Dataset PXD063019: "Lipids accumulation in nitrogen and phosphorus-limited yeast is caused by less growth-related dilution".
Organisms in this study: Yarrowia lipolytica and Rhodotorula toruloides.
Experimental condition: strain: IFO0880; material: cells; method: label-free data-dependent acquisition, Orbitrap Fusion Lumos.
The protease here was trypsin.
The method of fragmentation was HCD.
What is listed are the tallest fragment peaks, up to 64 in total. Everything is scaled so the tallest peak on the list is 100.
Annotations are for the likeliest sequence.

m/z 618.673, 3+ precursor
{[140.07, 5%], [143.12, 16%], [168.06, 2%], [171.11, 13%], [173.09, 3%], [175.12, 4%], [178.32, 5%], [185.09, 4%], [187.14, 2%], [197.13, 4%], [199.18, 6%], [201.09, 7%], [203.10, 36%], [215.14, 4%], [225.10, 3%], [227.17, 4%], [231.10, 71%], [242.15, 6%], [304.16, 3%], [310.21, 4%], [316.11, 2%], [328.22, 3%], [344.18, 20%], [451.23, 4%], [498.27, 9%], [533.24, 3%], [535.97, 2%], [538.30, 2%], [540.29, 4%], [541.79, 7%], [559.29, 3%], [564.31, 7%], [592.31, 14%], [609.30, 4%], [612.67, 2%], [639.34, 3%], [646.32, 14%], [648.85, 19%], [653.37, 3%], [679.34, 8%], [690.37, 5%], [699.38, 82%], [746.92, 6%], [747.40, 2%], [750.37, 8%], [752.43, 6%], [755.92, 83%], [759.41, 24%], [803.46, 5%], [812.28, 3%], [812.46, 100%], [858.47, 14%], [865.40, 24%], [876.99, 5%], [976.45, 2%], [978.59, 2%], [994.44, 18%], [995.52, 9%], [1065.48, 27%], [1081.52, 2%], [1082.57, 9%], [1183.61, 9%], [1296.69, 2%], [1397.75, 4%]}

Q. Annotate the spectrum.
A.
812.46 y14++
755.92 y13++
699.38 y12++
231.10 b2
203.10 a2
759.41 y6
344.18 b3
648.85 y11++
592.31 y10++
646.32 y5
858.47 y7
1183.61 y10
1082.57 y9
995.52 y8
498.27 y8++
541.79 y9++
199.18 int II-CO
746.92 y13-H2O++
876.99 y15++
690.37 y12-H2O++
803.46 y14-H2O++
215.14 int IT
227.17 int II
175.12 y1
1397.75 y12
310.21 int IIT-H2O
540.29 b5-H2O
197.13 int IT-H2O
328.22 int IIT
225.10 int SH
559.29 y4
1296.69 y11
747.40 y13-NH3++
187.14 int IT-CO
612.67 parent-H2O+++

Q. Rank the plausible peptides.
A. TEIITLTSHVLSQQQR
Match probability: 0.99
Likely also present: GLAEDADLFER, charge 2, m/z 618.30; its peaks: b2 171.11, b3 242.15, y2 304.16, y3 451.23, y4 564.31, y5 679.34, y6 750.37, y7 865.40, y8 994.44, y9 1065.48